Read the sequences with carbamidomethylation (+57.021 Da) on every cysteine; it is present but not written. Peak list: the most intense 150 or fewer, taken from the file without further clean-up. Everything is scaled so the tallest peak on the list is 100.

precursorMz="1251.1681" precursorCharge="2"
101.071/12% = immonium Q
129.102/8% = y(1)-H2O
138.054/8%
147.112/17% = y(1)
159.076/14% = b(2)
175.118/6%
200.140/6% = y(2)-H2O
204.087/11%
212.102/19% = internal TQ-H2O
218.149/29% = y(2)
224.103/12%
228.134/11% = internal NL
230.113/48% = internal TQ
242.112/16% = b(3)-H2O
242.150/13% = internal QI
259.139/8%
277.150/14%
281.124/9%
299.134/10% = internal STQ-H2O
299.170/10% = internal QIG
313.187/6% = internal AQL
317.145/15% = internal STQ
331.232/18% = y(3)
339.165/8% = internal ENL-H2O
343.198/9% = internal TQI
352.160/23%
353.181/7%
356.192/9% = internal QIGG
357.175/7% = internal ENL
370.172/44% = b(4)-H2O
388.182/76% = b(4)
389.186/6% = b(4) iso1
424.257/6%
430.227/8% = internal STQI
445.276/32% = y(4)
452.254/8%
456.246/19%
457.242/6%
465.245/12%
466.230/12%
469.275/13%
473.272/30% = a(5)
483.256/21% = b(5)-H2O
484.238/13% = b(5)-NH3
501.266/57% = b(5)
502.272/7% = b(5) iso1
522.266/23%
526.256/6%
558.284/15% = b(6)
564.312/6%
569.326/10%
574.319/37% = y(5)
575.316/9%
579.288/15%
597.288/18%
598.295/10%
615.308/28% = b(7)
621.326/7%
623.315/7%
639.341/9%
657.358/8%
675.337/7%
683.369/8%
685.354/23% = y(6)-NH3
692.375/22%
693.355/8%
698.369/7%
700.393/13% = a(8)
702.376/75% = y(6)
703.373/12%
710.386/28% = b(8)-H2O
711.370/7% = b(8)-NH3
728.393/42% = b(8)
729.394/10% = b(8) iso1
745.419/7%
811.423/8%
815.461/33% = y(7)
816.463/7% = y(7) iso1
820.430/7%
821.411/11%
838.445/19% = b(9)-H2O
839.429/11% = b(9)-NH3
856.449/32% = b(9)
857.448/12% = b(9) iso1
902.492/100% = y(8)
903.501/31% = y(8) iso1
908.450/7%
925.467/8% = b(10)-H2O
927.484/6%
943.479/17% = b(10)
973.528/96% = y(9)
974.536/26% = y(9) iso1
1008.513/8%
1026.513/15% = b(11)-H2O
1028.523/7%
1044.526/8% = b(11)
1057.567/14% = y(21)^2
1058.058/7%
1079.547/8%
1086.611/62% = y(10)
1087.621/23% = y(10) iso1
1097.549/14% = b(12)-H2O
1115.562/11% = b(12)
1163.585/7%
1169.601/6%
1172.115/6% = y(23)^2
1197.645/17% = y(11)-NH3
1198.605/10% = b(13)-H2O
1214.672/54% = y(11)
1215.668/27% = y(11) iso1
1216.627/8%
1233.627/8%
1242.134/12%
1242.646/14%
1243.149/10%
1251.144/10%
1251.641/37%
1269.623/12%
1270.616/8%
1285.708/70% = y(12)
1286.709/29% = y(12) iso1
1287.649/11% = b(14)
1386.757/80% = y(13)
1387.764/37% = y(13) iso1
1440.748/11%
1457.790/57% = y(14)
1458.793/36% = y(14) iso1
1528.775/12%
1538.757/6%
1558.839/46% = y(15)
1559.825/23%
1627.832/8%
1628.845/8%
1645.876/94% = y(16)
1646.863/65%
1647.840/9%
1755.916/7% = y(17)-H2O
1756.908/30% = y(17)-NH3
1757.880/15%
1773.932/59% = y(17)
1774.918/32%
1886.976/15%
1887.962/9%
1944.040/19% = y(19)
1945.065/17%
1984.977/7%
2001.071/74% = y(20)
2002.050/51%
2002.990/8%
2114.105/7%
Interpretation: ASTQIGGLQSTATAQLASLQENLAK
Reliability: near certain, 99%
Other possibilities: n/a
Modified residues: none | Formula: C105H181N31O39 | Theoretical neutral mass: 2500.3133 Da | Cleavages seen: 22 of 24 | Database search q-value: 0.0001 | Protein's organism: Marchantia polymorpha | Neutral mass: 2500.322 Da | Stretches of unproven order: A1-S2, T3-Q4

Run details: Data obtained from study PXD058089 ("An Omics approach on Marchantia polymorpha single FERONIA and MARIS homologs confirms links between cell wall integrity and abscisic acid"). This one is from Marchantia polymorpha. Recorded for this sample: run type: fraction series; material: thallus with rhizoids; pooled conditions: Tak-1, Tak-2, Mpfer-1, Mpmri-1; extract: strong cation exchange fractionation; fraction: SCX fraction 5. The protease used was trypsin. Acquisition details: instrument Q Exactive Plus, fragmentation HCD.